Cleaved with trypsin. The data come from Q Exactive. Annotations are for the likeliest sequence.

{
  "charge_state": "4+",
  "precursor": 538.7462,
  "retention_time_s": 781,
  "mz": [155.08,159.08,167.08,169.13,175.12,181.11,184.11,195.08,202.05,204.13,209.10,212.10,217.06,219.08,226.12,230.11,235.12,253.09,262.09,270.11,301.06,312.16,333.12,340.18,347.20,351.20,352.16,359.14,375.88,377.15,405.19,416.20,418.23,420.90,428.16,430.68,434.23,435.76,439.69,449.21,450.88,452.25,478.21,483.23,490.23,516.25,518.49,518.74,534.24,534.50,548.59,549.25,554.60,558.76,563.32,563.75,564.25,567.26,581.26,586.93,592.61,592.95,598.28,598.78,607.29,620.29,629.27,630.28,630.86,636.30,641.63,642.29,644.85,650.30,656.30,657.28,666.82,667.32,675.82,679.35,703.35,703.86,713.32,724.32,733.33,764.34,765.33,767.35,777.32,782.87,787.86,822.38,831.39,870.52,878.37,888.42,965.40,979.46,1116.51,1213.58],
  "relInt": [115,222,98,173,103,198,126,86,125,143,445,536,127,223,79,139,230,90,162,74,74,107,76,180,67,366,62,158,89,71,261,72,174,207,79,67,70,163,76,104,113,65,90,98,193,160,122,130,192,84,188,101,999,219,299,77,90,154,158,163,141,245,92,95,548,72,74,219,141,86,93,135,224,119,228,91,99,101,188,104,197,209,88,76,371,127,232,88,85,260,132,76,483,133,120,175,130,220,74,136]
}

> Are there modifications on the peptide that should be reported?
Yes, it bears oxidation on M4 and deamidation on N18.

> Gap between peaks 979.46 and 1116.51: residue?
Measured gap 137.05 versus residue mass 137.06: a match to histidine (H).

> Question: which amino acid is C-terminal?
Lysine, written K.

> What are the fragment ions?
mz,ion
554.60,y16 3+
607.29,y12 2+
212.10,b3-H2O
831.39,y16 2+
733.33,y14 2+
351.20,y3
405.19,y12 3+
782.87,y15 2+
592.95,y17 3+ 13C
235.12,int(HP)
219.08,int(AM(ox))
159.08,b2
979.46,y10
558.76,y11 2+
490.23,y10 2+
534.24,parent-H2O 4+
675.82,y13 2+
340.18,y6 2+
888.42,y17 2+
262.09,int(M(ox)N)
359.14,b4-H2O
204.13,y2
592.61,y17 3+
230.11,b3
1213.58,y12
450.88,y13 3+
312.16,int(PVD)
449.21,int(PVDH)
679.35,y6
667.32,y13-H2O 2+ 13C
666.82,y13-H2O 2+
598.78,y12-NH3 2+
641.63,y18 3+
598.28,y12-H2O 2+
253.09,int(DH)
534.50,parent-NH3 4+
724.32,y14-H2O 2+
822.38,y16-H2O 2+
333.12,int(AM(ox)N)
1116.51,y11
377.15,b4
352.16,int(VDH)

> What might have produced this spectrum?
GTAM(ox)NPVDHPHGGGEGRN(deam)FGK
Chance of being right: 98%

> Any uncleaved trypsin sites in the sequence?
n = 1; after R17.

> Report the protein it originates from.
Large ribosomal subunit protein uL2 (rplB, Q7MYF4), residues 222 to 242.